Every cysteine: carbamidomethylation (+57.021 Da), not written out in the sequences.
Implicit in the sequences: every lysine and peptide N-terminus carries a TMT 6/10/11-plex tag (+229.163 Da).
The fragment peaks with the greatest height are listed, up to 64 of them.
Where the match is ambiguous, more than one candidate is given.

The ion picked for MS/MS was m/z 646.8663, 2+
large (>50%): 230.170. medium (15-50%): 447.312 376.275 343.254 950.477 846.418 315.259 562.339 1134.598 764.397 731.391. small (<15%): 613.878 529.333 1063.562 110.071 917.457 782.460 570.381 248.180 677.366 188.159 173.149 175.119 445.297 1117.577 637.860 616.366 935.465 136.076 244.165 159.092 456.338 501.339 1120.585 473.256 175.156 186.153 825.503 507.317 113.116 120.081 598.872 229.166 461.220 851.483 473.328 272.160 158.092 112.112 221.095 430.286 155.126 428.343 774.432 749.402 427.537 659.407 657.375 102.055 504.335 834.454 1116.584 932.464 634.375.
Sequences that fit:
- LWSDDAK (0.99)
Modified residues: only the fixed ones; Formula: C53[13C]8H95N11[15N]2O17; Calculated mass: 1291.7178 Da; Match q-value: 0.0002; Protein: Type VII secretion system protein EssC (essC, Q932J9)
Assigned peaks:
159.092: Imm-W
230.170: whole tag
315.259: a1
343.254: b1
376.275: y1
430.286: y2-17
447.312: y2
501.339: a2
529.333: b2
562.339: y3
616.366: b3
637.860: parent-18^2+
677.366: y4
731.391: b4
764.397: y5
846.418: b5
917.457: b6
932.464: y6-18
950.477: y6

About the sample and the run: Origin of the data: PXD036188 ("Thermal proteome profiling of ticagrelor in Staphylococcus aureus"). Taxonomy: Staphylococcus aureus. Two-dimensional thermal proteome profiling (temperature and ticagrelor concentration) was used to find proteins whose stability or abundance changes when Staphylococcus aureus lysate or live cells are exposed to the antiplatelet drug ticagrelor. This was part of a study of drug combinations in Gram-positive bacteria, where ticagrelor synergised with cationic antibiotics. Conditions of this sample: tmt mix: ticagrelor doses and temperatures (2D thermal proteome profiling). Proteins were digested with trypsin. Measured on Q Exactive.